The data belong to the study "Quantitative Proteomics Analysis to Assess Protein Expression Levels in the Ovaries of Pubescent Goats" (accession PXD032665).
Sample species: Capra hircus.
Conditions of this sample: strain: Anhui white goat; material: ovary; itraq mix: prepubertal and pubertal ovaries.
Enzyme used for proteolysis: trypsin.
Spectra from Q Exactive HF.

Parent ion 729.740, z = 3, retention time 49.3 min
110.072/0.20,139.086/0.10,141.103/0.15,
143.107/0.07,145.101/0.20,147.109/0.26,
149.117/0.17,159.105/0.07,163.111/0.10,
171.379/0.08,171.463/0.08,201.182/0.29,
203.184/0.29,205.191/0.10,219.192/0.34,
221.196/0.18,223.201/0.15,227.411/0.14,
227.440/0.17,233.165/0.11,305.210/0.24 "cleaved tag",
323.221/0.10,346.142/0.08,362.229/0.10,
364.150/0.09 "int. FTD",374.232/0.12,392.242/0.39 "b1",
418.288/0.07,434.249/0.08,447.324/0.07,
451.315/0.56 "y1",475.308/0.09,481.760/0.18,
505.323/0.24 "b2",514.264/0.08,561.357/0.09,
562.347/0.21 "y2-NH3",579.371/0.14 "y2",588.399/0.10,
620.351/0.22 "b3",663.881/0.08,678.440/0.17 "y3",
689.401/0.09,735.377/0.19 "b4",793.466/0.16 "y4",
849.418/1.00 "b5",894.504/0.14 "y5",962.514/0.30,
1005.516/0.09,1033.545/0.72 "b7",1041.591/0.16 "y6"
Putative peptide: (+304.21)-SIN(+0.98)DNIAIFTDVQK(+304.21)
Assignment confidence: near certain, 99%
Share of listed intensity explained: 48%
Bond coverage: 12 of 13
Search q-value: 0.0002